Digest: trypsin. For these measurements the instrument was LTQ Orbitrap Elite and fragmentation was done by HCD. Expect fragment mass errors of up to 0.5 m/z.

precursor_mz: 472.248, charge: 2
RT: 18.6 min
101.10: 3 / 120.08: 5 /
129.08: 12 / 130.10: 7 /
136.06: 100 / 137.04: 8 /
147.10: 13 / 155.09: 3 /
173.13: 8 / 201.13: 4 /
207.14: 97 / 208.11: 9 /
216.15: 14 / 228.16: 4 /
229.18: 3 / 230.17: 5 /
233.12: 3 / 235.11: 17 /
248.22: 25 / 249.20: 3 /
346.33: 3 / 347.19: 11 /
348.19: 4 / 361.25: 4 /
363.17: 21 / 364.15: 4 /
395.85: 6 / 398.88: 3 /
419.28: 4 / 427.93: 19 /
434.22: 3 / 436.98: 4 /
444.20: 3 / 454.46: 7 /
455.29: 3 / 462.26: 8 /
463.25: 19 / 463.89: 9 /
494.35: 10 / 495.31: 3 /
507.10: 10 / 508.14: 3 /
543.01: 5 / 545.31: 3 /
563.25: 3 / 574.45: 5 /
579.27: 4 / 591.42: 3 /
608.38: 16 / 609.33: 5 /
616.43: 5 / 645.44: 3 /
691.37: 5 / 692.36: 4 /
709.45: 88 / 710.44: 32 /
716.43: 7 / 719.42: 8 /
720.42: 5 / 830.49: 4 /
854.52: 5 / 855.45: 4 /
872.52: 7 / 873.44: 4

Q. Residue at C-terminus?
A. Lysine, i.e. K.

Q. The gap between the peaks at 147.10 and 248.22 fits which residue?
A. It works out to 101.12, which fits threonine (T) (residue mass 101.05).

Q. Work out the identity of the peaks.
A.
147.10  y1 +K
248.22  y2 +T
347.19  y3 +V
494.35  y4 +F
608.38  y5 +N
709.45  y6 +T
872.52  y7 +Y
235.11  b2 +AY
129.08  y1-H2O
230.17  y2-H2O
591.42  y5-NH3
691.37  y6-H2O
854.52  y7-H2O
427.93  y7-H2O^2+
579.27  b5-H2O
207.14  a2
463.25  prec-H2O^2+
120.08  imm. F
136.06  imm. Y
495.31  y4 M+1
609.33  y5 M+1
710.44  y6 M+1
873.44  y7 M+1

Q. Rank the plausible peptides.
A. AYTNFVTK - confident, 99%